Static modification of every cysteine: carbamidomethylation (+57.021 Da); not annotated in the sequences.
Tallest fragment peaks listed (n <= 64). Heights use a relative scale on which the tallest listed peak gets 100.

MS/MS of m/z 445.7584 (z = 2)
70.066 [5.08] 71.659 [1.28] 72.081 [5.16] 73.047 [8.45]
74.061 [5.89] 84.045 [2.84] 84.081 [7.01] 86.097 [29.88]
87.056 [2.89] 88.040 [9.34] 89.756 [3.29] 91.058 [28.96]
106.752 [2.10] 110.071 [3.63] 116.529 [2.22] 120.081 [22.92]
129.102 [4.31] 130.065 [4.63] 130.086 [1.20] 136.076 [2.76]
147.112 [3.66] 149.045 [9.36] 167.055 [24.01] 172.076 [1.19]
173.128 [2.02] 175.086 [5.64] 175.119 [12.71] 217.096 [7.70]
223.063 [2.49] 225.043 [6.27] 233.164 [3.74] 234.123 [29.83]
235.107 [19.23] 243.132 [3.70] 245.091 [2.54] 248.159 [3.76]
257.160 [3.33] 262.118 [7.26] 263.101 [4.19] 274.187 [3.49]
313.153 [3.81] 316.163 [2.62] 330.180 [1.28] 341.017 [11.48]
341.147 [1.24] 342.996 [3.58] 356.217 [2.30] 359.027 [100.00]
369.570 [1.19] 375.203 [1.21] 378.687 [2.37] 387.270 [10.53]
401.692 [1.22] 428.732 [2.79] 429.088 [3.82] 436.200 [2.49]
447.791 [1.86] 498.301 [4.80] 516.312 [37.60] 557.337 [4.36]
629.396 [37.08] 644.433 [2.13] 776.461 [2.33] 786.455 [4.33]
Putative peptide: NFIELVR [0.99]
PTMs: none | Elemental formula: C41H67N11O11 | Calculated mass: 889.5022 Da | Cleavages seen: 6 of 6 | Taxon: Mus musculus | Neutral mass: 889.502 Da | Stretches of unproven order: none
Peak identities: y4 at 516.312; y5 at 629.396; Imm-L/I at 86.097; a2 at 234.123; Imm-F at 120.081; y1 at 175.119; y3 at 387.270; b2 at 262.118; Imm-V at 72.081; y4-H2O at 498.301; y2 at 274.187; y2-NH3 at 257.160; a1 at 87.056; Imm-E-H2O at 84.045; b2-NH3 at 245.091; y6 at 776.461; internal IEL at 356.217; b3 at 375.203

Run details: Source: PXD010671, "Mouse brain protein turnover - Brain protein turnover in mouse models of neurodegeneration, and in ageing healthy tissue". The sample derives from Mus musculus. Experimental condition: medium: heavy lysine (13C6-lysine) diet. Digestion protease: trypsin. Tandem mass spectra were obtained on Q Exactive by means of HCD fragmentation.